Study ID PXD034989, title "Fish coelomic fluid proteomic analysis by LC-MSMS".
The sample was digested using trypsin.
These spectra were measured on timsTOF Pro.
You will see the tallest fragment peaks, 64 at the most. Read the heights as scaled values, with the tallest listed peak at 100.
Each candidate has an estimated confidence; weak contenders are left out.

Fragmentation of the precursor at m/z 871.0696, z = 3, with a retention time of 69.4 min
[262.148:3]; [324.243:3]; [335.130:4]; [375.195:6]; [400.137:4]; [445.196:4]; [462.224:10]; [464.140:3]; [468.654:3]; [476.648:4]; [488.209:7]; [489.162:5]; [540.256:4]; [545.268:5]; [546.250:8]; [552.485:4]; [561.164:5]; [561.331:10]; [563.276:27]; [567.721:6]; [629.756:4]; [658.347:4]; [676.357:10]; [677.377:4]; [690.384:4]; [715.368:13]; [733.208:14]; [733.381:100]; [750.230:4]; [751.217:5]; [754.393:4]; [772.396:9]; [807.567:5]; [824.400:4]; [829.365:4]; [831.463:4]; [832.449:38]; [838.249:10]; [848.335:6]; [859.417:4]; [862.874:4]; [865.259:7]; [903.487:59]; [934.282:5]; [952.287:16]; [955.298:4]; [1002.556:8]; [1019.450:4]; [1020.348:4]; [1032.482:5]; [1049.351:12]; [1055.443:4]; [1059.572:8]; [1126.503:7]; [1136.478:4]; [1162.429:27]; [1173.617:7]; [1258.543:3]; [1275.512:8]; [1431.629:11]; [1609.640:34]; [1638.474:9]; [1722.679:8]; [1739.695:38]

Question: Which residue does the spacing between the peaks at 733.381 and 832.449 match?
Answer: A difference of 99.068 is observed; it matches valine (V), residue mass 99.068.

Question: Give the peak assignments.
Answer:
mz,ion
375.20,y4
462.22,y5
563.28,y6
676.36,y7
733.38,y8
832.45,y9
903.49,y10
1002.56,y11
1059.57,y12
1173.62,y13
464.14,b4
751.22,b7
838.25,b8
952.29,b10
1049.35,b11
1162.43,b12
1275.51,b13
1609.64,b16
445.20,y5-NH3
545.27,y6-H2O
546.25,y6-NH3
658.35,y7-H2O
715.37,y8-H2O
561.16,b5-H2O
733.21,b7-H2O
934.28,b10-H2O

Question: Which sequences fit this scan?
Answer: SDTC(+57.02)DGDSGGPLLYNGVAVGITSNGGK
How sure: confident, 99%
Other possibilities: nothing close

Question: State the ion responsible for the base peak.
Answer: The peak at m/z 733.381 belongs to y8, i.e. the last 8 residues (GITSNGGK), charge 1+.

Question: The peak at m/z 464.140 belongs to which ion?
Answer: m/z 464.140 is due to b4, that is, the first 4 residues (SDTC), charge 1+.